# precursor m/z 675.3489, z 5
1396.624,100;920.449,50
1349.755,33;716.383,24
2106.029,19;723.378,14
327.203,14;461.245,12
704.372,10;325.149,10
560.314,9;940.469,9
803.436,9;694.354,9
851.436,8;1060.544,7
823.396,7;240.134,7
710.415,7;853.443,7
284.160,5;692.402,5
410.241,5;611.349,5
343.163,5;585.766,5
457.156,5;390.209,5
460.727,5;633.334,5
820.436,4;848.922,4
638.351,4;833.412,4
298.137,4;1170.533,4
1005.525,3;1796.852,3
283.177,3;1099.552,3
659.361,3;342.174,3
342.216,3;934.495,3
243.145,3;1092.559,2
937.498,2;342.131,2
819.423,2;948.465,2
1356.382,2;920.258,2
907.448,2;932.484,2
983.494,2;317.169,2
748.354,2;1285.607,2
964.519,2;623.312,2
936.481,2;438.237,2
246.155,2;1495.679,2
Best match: VVQVNIDLEEKPGTINKVPEDDSHGGGWLAR (very likely, 90%)
Molecular formula: C147H234N42O49
Mass error: -0.8 ppm
Share of listed intensity explained: 43%
Taxon: Verticillium dahliae
Measured neutral mass: 3371.708 Da
Ion assignments: y2+ = 246.155, y6+ = 659.361, y7+ = 716.383, y8+ = 853.443, y9+ = 940.469, y11+ = 1170.533, y11++ = 585.766, y13+ = 1396.624, y14+ = 1495.679, y14++ = 748.354, y20+ = 2106.029, y25+++ = 907.448, b3+ = 327.203, y3-NH3+ = 342.216, KPG internal = 283.177, PED internal = 342.131, QVN internal = 342.174, NID internal = 343.163, PEDD internal = 457.156, PGTINK internal = 611.349

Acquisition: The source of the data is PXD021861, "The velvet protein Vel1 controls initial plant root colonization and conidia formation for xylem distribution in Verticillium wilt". The sample derives from Verticillium dahliae JR2. Sample conditions: strain: JR2; material: mycelium; medium: potato dextrose medium; time: 72 h growth; extract: GFP-Trap affinity pull-down. Protease: trypsin. These spectra were measured on Q Exactive HF. Processing: isotope clusters collapsed and converted to charge 1; other peaks left as measured.